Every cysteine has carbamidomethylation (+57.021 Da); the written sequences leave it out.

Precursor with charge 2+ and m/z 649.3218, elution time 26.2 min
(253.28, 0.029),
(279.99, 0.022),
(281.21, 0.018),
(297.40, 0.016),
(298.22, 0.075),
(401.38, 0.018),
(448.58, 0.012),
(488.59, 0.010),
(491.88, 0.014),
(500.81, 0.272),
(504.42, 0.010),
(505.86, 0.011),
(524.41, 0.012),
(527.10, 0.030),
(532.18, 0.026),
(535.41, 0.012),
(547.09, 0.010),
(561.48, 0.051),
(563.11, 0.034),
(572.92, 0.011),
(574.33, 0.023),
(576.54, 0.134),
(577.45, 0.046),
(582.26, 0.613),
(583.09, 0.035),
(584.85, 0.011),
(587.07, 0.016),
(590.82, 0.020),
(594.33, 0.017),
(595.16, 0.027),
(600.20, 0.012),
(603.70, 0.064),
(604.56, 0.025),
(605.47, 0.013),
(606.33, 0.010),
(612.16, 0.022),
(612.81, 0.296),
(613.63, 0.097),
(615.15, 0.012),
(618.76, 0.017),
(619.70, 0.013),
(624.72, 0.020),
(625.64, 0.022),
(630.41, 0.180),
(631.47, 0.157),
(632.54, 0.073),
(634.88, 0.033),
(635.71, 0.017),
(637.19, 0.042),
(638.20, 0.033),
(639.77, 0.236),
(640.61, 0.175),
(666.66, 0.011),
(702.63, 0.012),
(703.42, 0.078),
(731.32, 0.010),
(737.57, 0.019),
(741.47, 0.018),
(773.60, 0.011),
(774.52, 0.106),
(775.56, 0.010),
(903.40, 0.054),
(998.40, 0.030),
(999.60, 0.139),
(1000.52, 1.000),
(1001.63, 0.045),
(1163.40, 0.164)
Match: K[+6.0201]YPEAAACYGR[+6.0201]
Probability: 99%
Runners-up: none in contention
Modified residues: a heavy SILAC label on K1 and a heavy SILAC label on R11
Explained intensity: 50%
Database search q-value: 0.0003
Protein: E3 ubiquitin-protein ligase CHIP (Stub1, Q9WUD1)
Protein's organism: Mus musculus
Measured neutral mass: 1296.629 Da
Residues whose order the peaks leave open: C8-R11
Peak identities: 1000.52 (y9), 582.26 (y10^2), 500.81 (y9^2), 1163.40 (y10), 774.52 (y7), 703.42 (y6), 298.22 (b2), 903.40 (y8), 561.48 (y4), 1001.63 (y9 M+1), 775.56 (y7 M+1)

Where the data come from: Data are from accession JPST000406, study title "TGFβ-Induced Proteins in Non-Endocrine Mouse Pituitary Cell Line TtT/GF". Origin (species): Mus musculus. Sample details: strain: TtT/GF; material: cultured cells; silac mix: vehicle (light) and TGFβ (heavy); fraction: fraction 21. Digested with trypsin. Run on LTQ Orbitrap. Low-resolution MS/MS; allow 0.5 m/z on fragment masses.